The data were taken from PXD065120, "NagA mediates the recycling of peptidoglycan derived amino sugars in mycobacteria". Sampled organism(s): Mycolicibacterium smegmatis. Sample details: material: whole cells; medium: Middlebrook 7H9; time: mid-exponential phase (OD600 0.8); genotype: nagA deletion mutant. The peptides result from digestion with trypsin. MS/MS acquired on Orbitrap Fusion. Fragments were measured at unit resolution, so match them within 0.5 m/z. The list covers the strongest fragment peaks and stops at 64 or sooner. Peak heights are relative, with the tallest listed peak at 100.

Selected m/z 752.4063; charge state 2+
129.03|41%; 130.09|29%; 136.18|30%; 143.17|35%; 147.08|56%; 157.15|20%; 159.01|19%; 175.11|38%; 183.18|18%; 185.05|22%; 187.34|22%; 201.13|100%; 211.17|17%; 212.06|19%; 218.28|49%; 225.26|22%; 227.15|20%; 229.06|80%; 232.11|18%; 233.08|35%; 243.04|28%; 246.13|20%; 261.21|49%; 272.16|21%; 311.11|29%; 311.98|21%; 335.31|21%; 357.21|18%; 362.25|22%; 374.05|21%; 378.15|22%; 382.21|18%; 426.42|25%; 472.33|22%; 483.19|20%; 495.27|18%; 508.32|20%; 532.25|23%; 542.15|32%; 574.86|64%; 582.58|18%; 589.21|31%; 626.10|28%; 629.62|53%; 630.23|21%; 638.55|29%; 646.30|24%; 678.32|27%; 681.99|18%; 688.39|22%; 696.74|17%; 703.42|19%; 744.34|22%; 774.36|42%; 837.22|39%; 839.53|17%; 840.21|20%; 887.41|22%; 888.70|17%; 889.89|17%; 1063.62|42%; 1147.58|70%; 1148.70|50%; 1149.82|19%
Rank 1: DLQPYIGKEIEAK, 0.99
PTMs: none | Molecular formula: C68H110N16O22 | Matched intensity: 31% | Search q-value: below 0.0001 | Species: Mycolicibacterium smegmatis | Order not shown by the fragments: D1-L2, P4-Y5, G7-K8, E9-E11
Fragment matches: 129.03 is y1-H2O; 147.08 is y1; 201.13 is a2; 218.28 is y2; 229.06 is b2; 357.21 is b3; 589.21 is y5; 638.55 is y11^2; 774.36 is y7; 887.41 is y8; 1147.58 is y10; 1148.70 is y10 M+1